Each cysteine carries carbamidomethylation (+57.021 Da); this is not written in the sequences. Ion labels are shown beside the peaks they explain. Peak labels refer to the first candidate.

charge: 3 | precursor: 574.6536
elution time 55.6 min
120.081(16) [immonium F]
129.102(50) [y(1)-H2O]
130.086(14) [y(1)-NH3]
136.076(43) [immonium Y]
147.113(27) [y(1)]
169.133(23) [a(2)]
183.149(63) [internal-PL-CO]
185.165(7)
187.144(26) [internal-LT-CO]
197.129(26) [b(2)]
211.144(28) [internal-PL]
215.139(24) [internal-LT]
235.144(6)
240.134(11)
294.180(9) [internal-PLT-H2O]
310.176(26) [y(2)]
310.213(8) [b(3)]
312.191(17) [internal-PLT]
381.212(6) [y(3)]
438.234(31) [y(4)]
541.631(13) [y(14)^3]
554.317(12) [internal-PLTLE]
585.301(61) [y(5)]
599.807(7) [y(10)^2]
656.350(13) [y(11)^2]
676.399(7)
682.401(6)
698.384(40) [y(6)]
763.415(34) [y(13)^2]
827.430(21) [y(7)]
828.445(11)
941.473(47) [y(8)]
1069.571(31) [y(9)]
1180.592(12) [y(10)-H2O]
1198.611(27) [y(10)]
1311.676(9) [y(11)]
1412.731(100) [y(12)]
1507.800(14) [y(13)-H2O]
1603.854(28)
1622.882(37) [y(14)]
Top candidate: VPLTLEKNELFGAYK (prob. 99%)
Chemical formula: C81H128N18O23 | Theoretical neutral mass: 1720.9400 Da | Mass error: -0.6 ppm | Share of listed intensity explained: 92% | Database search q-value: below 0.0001 | Protein match: xanthine dehydrogenase (SMACR_04084, A0A8S8ZLZ7) | Residues: 443-457

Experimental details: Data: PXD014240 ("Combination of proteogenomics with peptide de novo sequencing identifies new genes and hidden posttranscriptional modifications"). Sample from Sordaria macrospora. Sample details: strain: R19027 (wild type); genotype: wild type; genome: PRJNA391581; material: mycelium; time: 7 days; medium: BMM liquid medium; method: trypsin digestion, pH 8. The protease here was trypsin.